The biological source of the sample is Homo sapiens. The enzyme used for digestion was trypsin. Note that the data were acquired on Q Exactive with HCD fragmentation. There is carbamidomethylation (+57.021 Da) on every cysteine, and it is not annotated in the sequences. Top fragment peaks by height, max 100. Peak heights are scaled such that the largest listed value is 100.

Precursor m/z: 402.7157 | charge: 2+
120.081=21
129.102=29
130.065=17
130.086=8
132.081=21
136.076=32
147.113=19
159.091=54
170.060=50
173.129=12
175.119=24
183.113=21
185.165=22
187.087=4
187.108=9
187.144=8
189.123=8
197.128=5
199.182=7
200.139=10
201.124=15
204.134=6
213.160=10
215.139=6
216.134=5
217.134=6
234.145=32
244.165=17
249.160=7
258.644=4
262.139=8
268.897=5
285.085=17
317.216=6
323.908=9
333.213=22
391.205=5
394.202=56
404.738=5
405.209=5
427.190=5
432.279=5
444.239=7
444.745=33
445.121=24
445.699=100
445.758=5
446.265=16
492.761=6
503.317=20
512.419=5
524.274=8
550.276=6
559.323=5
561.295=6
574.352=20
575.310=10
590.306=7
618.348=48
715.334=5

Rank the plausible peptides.
1. WDAVVSK (confidence 0.99)

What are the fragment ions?
  129.102 y_1-H2O+
  130.086 y_1-NH3+
  147.113 y_1+
  159.091 W immonium
  216.134 y_2-H2O+
  234.145 y_2+
  333.213 y_3+
  394.202 precursor-NH3++
  432.279 y_4+
  503.317 y_5+
  618.348 y_6+

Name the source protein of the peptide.
Sodium-dependent phosphate transport protein 2B (SLC34A2, O95436), residues 603 to 609.

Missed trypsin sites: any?
No.